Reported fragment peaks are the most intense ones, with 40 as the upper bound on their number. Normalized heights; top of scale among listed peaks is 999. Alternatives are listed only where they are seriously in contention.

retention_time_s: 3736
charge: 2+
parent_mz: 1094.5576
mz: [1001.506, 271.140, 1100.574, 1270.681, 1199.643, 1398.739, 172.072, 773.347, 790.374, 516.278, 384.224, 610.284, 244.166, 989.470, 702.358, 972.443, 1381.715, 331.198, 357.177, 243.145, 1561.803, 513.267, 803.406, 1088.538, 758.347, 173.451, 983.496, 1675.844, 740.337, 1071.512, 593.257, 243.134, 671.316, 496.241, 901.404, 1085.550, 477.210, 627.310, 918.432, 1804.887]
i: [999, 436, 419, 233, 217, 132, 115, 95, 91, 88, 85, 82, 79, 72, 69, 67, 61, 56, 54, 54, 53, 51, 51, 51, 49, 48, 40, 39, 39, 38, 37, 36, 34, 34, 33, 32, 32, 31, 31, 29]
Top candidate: NGVIENYQAVVPTTWNASPK, probability 99%
Formula: C98H150N26O31
Calculated mass: 2187.0960 Da
Error: +2.1 ppm
Share of listed intensity explained: 96%
Neutral mass: 2187.101 Da
Ion assignments: b2 172.072 | internal IE 243.134 | a3 243.145 | y2 244.166 | b3 271.140 | y3 331.198 | internal IEN 357.177 | b4 384.224 | internal NYQA 477.210 | b5-NH3 496.241 | b5 513.267 | y5 516.278 | b6-NH3 610.284 | b6 627.310 | internal PTTWNA 671.316 | y6 702.358 | b7-NH3 773.347 | b7 790.374 | y7 803.406 | b8-NH3 901.404 | b8 918.432 | b9-NH3 972.443 | y9-H2O 983.496 | b9 989.470 | y9 1001.506 | b10-NH3 1071.512 | p-H2O++ 1085.550 | b10 1088.538 | y10 1100.574 | y11 1199.643 | y12 1270.681 | y13-NH3 1381.715 | y13 1398.739 | y14 1561.803 | y15 1675.844 | y16 1804.887

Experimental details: Species listed for the study: Sulfurospirillum multivorans and Sulfurospirillum cavolei NBRC 109482. The sample: material: cells; extract: crude extract, short SDS gel cleanup. The enzyme used for digestion was trypsin. Tandem mass spectra were obtained on Orbitrap Fusion by means of HCD fragmentation.